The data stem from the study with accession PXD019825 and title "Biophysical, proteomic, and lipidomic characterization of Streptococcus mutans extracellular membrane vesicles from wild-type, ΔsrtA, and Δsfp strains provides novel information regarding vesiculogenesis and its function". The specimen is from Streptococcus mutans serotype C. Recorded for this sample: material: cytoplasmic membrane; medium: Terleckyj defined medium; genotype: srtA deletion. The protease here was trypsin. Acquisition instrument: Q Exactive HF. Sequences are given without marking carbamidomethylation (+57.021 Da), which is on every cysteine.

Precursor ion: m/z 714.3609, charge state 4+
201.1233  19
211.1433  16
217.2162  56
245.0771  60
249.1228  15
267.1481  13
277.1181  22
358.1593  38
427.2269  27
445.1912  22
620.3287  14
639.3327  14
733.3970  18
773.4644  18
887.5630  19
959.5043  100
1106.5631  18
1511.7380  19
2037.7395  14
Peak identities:
267.1481 → y4^2+
620.3287 → y5
733.3970 → y6
959.5043 → y8
1106.5631 → y9
1511.7380 → y12
201.1233 → b2
445.1912 → b4
639.3327 → b6-H2O
211.1433 → internal PL
245.0771 → internal DE
249.1228 → internal FE-CO
277.1181 → internal FE
358.1593 → internal IDE
Likeliest peptide: SIDEIVPLTDLFFEEFPELSKEEK (90%)
Modifications: none | Chemical formula: C132H200N26O44 | Precursor mass error: -2.3 ppm | Bonds covered: 8 of 23 | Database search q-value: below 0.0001 | Source protein: Glutamate--tRNA ligase (gltX, A0AAX1K1D0) | Protein positions: 371-394